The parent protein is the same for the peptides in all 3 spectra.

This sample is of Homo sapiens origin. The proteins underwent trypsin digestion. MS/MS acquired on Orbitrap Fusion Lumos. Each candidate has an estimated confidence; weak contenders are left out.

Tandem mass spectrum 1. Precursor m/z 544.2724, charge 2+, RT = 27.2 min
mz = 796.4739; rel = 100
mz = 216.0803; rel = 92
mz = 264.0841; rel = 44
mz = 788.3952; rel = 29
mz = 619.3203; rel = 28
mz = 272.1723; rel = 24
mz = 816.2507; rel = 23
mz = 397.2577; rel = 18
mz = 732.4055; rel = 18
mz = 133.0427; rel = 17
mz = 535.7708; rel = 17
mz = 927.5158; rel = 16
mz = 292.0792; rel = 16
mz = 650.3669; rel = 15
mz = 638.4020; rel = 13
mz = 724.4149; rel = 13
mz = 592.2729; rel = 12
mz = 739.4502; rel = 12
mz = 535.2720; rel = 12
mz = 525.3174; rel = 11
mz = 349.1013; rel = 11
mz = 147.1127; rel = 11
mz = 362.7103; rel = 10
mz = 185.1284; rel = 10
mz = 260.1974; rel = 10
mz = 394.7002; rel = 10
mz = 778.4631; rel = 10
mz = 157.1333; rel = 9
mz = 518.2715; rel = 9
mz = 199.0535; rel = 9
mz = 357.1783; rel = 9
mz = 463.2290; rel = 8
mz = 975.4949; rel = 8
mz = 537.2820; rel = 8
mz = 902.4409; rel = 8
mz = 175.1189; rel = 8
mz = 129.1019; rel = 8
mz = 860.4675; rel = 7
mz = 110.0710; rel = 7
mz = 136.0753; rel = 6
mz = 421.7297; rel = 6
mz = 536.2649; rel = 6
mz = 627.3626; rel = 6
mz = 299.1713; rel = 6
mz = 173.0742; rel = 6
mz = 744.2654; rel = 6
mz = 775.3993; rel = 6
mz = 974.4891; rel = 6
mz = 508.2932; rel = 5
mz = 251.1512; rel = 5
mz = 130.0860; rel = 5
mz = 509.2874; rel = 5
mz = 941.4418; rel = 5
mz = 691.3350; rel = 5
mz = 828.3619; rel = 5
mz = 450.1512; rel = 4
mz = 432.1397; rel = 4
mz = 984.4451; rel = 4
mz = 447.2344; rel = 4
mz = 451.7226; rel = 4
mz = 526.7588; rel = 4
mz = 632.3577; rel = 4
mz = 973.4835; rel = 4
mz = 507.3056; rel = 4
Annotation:
- y1+ +K, 147.1127
- y2+ +L, 260.1974
- y3+ +H, 397.2577
- y4+ +Q, 525.3174
- y5+ +I, 638.4020
- y6+ +T, 739.4502
- y7+ +G, 796.4739
- y8+ +M, 927.5158
- b2+ +C[Carbamidomethyl]M, 292.0792
- b3+ +G, 349.1013
- b4+ +T, 450.1512
- b7+ +IQH, 828.3619
- b8+ +L, 941.4418
- y1-H2O+, 129.1019
- y1-NH3+, 130.0860
- y4-H2O+, 507.3056
- y4-NH3+, 508.2932
- y7-H2O+, 778.4631
- b4-H2O+, 432.1397
- a1+, 133.0427
- a2+, 264.0841
- p-H2O++, 535.2720
- p-NH3++, 535.7708
- int(HL), 251.1512
- immonium H, 110.0710
Best candidate: C[Carbamidomethyl]MGTIQHLK
Reliability: 99%

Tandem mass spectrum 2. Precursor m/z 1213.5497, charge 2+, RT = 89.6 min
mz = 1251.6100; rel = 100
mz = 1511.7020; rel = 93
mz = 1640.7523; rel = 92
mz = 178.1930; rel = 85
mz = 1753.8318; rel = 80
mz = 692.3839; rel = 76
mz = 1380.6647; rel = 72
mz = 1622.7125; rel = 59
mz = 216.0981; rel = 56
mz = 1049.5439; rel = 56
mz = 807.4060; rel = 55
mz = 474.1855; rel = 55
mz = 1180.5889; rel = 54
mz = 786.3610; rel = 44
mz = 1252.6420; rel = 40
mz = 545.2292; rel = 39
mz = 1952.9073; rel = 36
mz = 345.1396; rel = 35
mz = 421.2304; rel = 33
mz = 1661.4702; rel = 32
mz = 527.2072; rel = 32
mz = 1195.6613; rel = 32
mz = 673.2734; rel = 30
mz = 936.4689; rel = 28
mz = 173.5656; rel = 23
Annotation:
- y3+ +HHK, 421.2304
- y6+ +TGL, 692.3839
- y7+ +D, 807.4060
- y8+ +E, 936.4689
- y9+ +L, 1049.5439
- y10+ +M, 1180.5889
- y11+ +A, 1251.6100
- y12+ +E, 1380.6647
- y13+ +M, 1511.7020
- y14+ +E, 1640.7523
- y15+ +L, 1753.8318
- y17+ +AQ, 1952.9073
- b2+ +SQ, 216.0981
- b3+ +E, 345.1396
- b4+ +E, 474.1855
- b5+ +A, 545.2292
- b6+ +Q, 673.2734
- b7+ +L, 786.3610
- y14-H2O+, 1622.7125
- b5-H2O+, 527.2072
Best candidate: SQEEAQLEMEAMLEDTGLHHK
Reliability: 99%

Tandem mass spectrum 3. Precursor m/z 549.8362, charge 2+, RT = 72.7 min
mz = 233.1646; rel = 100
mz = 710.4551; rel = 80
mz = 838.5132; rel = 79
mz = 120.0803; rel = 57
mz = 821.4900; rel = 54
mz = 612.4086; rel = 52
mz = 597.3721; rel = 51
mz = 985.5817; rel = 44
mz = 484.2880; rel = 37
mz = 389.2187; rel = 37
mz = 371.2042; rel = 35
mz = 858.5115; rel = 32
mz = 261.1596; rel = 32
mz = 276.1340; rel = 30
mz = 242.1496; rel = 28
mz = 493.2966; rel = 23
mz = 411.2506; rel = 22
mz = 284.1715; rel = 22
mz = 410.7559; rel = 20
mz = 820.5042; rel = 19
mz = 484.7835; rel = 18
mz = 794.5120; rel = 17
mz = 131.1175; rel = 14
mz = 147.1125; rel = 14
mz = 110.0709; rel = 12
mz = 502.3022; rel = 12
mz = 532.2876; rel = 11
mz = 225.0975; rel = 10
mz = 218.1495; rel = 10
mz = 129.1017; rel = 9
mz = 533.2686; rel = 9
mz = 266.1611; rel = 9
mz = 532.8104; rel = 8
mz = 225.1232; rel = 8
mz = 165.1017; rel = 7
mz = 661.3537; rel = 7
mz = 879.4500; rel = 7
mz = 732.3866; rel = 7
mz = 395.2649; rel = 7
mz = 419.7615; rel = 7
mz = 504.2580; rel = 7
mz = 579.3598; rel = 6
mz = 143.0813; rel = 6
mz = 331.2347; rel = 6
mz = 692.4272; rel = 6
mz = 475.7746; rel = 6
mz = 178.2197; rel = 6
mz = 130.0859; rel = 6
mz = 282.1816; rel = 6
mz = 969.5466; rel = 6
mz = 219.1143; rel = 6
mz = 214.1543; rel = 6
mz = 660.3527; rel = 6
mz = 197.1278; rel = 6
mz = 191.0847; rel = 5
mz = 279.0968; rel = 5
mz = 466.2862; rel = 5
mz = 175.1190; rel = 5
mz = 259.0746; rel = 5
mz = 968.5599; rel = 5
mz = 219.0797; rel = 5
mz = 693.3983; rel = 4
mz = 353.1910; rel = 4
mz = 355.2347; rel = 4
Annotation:
- y1+ +K, 147.1125
- y2+ +H, 284.1715
- y3+ +S, 371.2042
- y4+ +L, 484.2880
- y5+ +L, 597.3721
- y6+ +L, 710.4551
- y7+ +Q, 838.5132
- y7++, 419.7615
- y8+ +F, 985.5817
- y8++, 493.2966
- b2+ +IF, 261.1596
- b3+ +Q, 389.2187
- b4+ +L, 502.3022
- y1-H2O+, 129.1017
- y1-NH3+, 130.0859
- y2-H2O+, 266.1611
- y3-H2O+, 353.1910
- y5-H2O+, 579.3598
- y7-H2O+, 820.5042
- y7-NH3+, 821.4900
- y7-H2O++, 410.7559
- y7-NH3++, 411.2506
- y8-NH3+, 968.5599
- y8-NH3++, 484.7835
- a2+, 233.1646
- int(QL-CO), 214.1543
- int(SH), 225.0975
- int(QL), 242.1496
- int(FQ), 276.1340
- int(QLL), 355.2347
- immonium H, 110.0709
- immonium F, 120.0803
Best candidate: IFQLLLSHK
Reliability: 99%

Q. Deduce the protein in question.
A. Retinal-specific phospholipid-transporting ATPase ABCA4 (ABCA4, P78363).